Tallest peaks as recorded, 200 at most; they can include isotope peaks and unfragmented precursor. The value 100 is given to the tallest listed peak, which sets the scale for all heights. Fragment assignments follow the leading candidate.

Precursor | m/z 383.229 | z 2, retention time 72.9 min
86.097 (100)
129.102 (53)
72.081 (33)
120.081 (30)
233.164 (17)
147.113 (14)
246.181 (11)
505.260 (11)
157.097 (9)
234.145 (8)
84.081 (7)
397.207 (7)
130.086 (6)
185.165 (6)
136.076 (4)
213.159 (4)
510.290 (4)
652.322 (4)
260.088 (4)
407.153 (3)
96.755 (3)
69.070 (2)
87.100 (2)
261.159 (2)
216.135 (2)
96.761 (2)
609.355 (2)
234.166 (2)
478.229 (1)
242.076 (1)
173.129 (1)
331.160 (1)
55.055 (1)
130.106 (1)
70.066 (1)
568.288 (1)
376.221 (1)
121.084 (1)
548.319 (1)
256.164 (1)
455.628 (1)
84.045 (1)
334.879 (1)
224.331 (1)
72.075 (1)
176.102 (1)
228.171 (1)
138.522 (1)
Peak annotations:
- y1, 147.113
- y2, 234.145
- y3, 397.207
- y4, 510.290
- y5, 609.355
- b2, 157.097
- b3, 256.164
- y1-NH3, 130.086
- y2-H2O, 216.135
- a2, 129.102
- a3, 228.171
- int VL-CO, 185.165
- int VL, 213.159
- int VLY, 376.221
- imm V, 72.081
- imm K-NH3, 84.081
- imm L/I, 86.097
- imm Y, 136.076
- imm L/I isotope, 87.100
- a2 isotope, 130.106
Candidates:
1) GVVLYSK, confident, 99%
Elemental formula: C36H60N8O10 | Theoretical neutral mass: 764.4432 Da | Share of listed intensity explained: 71% | Backbone bonds with an ion: 5 of 6 | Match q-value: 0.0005 | From protein: SnoaL-like domain-containing protein (TRIADDRAFT_63888, B3RW03) | Residues: 101-107 | Precursor neutral mass: 764.443 Da

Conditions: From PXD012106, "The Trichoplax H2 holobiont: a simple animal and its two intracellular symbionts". The sample comes from Trichoplax sp. H2. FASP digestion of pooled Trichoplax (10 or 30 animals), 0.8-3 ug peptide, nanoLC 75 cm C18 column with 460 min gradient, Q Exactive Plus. Experimental condition: material: whole animals. Enzyme: trypsin. Fragmentation was done with HCD.